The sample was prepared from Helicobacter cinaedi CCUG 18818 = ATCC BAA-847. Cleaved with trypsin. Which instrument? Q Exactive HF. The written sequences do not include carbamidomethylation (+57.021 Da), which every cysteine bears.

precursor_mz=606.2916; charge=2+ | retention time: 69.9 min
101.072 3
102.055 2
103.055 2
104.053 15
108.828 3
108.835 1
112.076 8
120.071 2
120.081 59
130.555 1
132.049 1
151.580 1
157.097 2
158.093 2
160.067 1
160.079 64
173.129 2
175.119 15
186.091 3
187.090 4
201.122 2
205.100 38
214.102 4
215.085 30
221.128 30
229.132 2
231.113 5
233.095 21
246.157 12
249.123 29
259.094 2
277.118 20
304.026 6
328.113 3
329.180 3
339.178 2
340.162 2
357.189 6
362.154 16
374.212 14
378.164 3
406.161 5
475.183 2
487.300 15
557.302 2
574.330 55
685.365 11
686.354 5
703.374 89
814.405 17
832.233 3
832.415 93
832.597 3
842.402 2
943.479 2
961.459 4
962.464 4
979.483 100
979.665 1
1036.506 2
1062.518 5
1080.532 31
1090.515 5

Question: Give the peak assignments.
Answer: 175.119 y1 +R | 246.157 y2 +A | 374.212 y3 +Q | 487.300 y4 +L | 574.330 y5 +S | 703.374 y6 +E | 832.415 y7 +E | 979.483 y8 +F | 1080.532 y9 +T | 233.095 b2 +MT | 158.093 y1-NH3 | 229.132 y2-NH3 | 357.189 y3-NH3 | 557.302 y5-NH3 | 685.365 y6-H2O | 814.405 y7-H2O | 962.464 y8-NH3 | 1062.518 y9-H2O | 215.085 b2-H2O | 362.154 b3-H2O | 205.100 a2 | 173.129 internal SL-CO | 201.122 internal SL | 221.128 internal TF-CO | 231.113 internal TF-H2O | 249.123 internal TF | 259.094 internal EE | 277.118 internal FE | 329.180 internal SLQ | 378.164 internal TFE | 406.161 internal FEE | 101.072 imm(Q) | 102.055 imm(E) | 104.053 imm(M) | 120.081 imm(F)

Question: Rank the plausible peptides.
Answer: MTFEESLQAR
Conf.: 99%